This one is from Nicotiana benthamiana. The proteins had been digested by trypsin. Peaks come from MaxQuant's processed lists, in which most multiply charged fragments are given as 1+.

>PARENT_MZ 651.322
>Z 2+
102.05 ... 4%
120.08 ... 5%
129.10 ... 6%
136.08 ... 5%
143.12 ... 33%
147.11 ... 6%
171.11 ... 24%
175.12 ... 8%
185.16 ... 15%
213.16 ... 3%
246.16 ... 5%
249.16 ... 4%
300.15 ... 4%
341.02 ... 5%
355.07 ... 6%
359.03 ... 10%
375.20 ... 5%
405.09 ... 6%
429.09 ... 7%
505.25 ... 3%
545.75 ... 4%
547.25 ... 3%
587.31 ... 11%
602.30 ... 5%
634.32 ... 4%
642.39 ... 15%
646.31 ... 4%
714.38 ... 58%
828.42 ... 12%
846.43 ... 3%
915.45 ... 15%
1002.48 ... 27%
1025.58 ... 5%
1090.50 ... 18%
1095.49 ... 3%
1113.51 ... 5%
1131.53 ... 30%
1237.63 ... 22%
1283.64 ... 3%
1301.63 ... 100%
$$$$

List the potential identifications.
AVESSNPEIEAR
Match confidence: near certain

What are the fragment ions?
102.05: immonium E
143.12: a2
171.11: b2
175.12: y1
246.16: y2
300.15: b3
375.20: y3
714.38: y6
828.42: y7
915.45: y8
1002.48: y9
1113.51: y10-H2O
1131.53: y10
1301.63: parent

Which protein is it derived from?
Calmodulin-binding transcription activator 11 (CAMTA11, A0A2R3YZN4, Nicotiana tabacum), residues 835 to 846; it is shared, with other genes numbering 1.

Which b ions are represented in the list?
b2 and b3.

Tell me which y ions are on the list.
y1, y2, y3, y6, y7, y8, y9 and y10.

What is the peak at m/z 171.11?
Ion b2 is the peak at m/z 171.11: the first 2 residues (AV), charge 1+.